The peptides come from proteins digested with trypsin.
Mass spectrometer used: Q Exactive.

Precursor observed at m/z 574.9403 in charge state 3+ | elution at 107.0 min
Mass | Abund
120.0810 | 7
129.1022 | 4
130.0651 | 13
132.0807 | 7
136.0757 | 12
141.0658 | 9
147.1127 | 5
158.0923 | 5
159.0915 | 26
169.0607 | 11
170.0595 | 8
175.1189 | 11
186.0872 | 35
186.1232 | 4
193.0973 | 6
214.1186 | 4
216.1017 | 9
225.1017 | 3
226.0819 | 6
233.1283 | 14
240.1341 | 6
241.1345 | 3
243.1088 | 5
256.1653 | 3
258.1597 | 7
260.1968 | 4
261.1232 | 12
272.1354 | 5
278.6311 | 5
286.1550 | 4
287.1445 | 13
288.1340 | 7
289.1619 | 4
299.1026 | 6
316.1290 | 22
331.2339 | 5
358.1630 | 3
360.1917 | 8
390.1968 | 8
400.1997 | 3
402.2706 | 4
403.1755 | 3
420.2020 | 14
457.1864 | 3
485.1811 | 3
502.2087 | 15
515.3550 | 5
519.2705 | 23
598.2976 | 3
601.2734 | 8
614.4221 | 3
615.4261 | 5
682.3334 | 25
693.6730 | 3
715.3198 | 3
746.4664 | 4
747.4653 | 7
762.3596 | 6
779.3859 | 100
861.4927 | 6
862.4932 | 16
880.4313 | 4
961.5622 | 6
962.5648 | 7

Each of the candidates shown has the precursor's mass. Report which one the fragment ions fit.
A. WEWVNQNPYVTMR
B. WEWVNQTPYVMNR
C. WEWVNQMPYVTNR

B, sequence WEWVNQTPYVMNR. The b and y ions that match come to 6 for A, 12 for B and 7 for C.

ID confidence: 99%
Annotated peaks: 136.0757 (Y immonium), 158.0923 (y(1)-NH3), 159.0915 (W immonium), 175.1189 (y(1)), 186.1232 (internal VN-CO), 214.1186 (internal VN), 233.1283 (internal PY-CO), 243.1088 (internal NQ), 258.1597 (internal WV-CO), 261.1232 (internal PY), 272.1354 (y(2)-NH3), 286.1550 (internal WV), 288.1340 (a(2)), 289.1619 (y(2)), 316.1290 (b(2)), 360.1917 (internal PYV), 390.1968 (y(6)^2), 400.1997 (internal WVN), 403.1755 (y(3)-NH3), 420.2020 (y(3)), 502.2087 (b(3)), 519.2705 (y(4)), 601.2734 (b(4)), 682.3334 (y(5)), 715.3198 (b(5)), 762.3596 (y(6)-NH3), 779.3859 (y(6)), 880.4313 (y(7))